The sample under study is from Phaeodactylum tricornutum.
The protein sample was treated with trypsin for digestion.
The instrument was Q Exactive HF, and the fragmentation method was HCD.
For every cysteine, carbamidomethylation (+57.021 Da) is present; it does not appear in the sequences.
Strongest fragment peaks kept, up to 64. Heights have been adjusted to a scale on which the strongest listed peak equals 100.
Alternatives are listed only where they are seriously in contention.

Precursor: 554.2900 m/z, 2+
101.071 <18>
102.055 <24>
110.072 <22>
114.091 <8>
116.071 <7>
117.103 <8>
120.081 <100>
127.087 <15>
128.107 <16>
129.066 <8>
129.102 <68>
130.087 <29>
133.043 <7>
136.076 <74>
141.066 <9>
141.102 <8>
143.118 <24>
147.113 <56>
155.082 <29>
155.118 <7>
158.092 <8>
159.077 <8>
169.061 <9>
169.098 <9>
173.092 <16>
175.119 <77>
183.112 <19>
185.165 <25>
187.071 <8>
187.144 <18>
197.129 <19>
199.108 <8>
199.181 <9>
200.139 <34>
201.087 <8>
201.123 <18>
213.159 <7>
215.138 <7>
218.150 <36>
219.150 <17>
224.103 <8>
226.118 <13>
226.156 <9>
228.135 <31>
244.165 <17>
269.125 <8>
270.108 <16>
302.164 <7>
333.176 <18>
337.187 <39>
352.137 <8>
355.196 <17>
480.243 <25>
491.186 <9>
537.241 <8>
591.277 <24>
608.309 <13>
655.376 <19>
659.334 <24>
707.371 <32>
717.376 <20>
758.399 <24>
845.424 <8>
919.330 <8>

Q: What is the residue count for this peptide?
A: Residues: 10.

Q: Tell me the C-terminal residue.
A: K = lysine.

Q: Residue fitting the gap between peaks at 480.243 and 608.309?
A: Peak-to-peak difference 128.066; matches glutamine (Q), residue mass 128.059.

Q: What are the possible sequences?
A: EGTIVQFDAK
Est. probability: 99%
Could also be: n/a

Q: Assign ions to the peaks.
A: 101.071 imm(Q); 102.055 a(1); 120.081 imm(F); 129.102 y(1)-18; 130.087 y(1)-17; 147.113 y(1); 159.077 a(2); 169.061 b(2)-18; 187.071 b(2); 200.139 y(2)-18; 201.123 y(2)-17; 218.150 y(2); 270.108 b(3)-18; 333.176 y(3); 480.243 y(4); 591.277 y(5)-17; 608.309 y(5); 707.371 y(6)

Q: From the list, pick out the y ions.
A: y1, y2, y3, y4, y5 and y6.

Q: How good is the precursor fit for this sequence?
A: The m/z should be 554.2877 in theory, so the error is +4.2 ppm.